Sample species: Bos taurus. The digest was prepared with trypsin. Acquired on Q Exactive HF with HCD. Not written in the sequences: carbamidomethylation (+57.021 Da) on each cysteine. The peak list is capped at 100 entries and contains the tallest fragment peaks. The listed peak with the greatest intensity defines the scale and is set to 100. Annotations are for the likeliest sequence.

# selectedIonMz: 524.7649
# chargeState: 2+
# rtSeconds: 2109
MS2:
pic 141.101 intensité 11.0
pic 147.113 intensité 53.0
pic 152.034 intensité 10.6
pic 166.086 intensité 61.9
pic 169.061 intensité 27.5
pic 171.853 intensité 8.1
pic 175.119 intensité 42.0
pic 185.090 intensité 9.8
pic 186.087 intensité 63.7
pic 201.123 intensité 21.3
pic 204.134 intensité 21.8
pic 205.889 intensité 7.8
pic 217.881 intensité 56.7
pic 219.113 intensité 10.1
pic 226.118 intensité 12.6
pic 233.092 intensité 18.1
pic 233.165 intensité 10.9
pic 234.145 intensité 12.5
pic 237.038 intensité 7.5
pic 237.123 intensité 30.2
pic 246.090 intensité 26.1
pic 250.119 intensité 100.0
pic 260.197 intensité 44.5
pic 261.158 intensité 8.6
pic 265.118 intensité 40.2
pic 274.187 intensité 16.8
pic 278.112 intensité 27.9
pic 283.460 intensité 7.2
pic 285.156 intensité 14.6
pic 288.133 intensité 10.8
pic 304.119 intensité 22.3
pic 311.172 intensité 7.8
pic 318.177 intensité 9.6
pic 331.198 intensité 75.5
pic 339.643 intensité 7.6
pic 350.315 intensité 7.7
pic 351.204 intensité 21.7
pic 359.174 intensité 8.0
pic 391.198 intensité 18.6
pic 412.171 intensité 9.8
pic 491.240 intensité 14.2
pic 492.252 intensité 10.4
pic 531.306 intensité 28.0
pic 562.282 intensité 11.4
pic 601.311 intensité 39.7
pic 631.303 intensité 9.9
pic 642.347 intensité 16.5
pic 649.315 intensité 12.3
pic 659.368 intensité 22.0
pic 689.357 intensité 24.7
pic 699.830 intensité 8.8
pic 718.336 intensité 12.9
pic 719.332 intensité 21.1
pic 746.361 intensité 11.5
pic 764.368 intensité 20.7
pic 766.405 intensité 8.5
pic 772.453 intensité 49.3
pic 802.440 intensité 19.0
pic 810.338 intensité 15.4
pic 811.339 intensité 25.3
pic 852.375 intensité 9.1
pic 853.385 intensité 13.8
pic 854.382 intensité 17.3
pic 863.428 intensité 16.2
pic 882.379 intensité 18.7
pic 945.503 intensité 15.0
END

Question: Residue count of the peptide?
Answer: A total of 9 residues.

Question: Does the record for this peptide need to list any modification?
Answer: No, none.

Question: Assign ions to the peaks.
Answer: b2 at 186.087; y1 at 147.113; y5 at 601.311; b2-NH3 at 169.061; y6 at 764.368; y7 at 863.428; b3 at 285.156; y3 at 318.177; y2 at 261.158

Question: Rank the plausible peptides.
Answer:
1) GQVYPWGNK | 99%